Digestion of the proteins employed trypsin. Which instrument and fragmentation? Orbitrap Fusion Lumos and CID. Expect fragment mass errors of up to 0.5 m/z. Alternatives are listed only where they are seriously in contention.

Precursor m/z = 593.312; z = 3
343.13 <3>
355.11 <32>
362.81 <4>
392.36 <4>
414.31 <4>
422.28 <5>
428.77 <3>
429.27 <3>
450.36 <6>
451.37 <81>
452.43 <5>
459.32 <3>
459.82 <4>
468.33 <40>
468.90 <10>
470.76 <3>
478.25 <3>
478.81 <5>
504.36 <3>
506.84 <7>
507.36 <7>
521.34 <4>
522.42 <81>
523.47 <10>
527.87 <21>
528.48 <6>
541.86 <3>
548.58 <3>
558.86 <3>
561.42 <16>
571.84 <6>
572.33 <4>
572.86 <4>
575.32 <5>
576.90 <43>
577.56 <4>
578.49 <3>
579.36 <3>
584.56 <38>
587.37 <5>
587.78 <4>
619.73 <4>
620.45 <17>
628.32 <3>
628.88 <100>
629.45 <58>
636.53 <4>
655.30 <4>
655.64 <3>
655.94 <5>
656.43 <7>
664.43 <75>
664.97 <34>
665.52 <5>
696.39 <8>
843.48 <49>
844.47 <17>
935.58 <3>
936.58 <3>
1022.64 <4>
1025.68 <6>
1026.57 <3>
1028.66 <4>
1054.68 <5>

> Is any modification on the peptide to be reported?
Yes, namely a TMTpro tag on the N-terminus, carbamidomethylation on C4 and a TMTpro tag on K11.

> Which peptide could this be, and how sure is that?
  [TMTpro]-SSGC[Carbamidomethyl]FPNMAAK[TMTpro] (prob. 99%)

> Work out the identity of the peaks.
b1 392.36, y1 451.37, y1 13C 452.43, y6^2 468.33, y2 522.42, y2 13C 523.47, b7^2 527.87, y7^2 541.86, b8-18^2 584.56, b9^2 628.88, b10^2 664.43, b4 696.39, b5 843.48, b5 13C 844.47, y6 935.58, b7 1054.68

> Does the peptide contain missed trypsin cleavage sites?
Missed sites: 0.

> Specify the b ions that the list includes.
b1, b4, b5, b7, b9 and b10.

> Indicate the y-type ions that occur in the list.
y1, y2, y6 and y7.